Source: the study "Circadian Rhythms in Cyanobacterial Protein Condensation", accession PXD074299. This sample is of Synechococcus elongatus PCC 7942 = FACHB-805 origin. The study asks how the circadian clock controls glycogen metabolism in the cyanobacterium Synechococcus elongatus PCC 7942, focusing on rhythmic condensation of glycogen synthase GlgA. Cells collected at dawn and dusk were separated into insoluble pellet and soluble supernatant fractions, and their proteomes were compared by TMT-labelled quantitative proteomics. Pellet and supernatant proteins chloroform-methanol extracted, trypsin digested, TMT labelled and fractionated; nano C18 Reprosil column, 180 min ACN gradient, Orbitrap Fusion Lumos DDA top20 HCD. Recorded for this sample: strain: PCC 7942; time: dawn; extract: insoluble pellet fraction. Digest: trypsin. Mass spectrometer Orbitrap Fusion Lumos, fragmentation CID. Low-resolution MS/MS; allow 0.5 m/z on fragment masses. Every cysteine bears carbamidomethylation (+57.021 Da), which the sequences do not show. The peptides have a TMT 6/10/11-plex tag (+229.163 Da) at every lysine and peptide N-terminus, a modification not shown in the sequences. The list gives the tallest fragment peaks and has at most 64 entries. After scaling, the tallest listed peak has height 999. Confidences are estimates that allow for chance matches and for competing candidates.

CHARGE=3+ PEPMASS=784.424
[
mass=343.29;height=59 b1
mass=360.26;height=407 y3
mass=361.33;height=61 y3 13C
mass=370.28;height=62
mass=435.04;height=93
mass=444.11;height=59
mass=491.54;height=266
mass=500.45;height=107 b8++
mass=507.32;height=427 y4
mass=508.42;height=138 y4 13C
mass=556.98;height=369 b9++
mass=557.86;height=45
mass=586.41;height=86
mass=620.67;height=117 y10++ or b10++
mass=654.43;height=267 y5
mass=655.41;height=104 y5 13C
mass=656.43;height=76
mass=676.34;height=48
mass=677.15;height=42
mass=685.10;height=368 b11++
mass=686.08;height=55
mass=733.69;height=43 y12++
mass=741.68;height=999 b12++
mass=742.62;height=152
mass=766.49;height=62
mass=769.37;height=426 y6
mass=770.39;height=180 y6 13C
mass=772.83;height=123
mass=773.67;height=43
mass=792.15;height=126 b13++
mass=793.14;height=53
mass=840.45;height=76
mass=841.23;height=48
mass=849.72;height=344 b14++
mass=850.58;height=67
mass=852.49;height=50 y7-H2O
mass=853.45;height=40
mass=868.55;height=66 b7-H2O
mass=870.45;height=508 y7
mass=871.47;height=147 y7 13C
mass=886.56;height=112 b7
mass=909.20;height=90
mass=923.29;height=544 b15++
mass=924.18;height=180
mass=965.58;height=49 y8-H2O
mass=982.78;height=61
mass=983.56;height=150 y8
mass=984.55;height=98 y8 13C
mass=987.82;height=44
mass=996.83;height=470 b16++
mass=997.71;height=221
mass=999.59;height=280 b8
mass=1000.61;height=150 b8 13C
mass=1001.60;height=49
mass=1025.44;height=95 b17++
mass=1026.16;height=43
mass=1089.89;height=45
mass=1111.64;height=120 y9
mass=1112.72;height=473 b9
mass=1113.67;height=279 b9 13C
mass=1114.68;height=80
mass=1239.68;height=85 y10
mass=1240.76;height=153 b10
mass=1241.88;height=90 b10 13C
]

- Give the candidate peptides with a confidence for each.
  - LAGNAETLIQQLTDFFGQR	confident, 99%

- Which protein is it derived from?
  Glycine--tRNA ligase beta subunit (glyS, Q31SB9), residues 532 to 550 (shared; other genes: 1).

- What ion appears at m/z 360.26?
  That's y3 at m/z 360.26, in other words the last 3 residues (GQR), charge 1+.

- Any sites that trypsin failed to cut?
  No site was missed.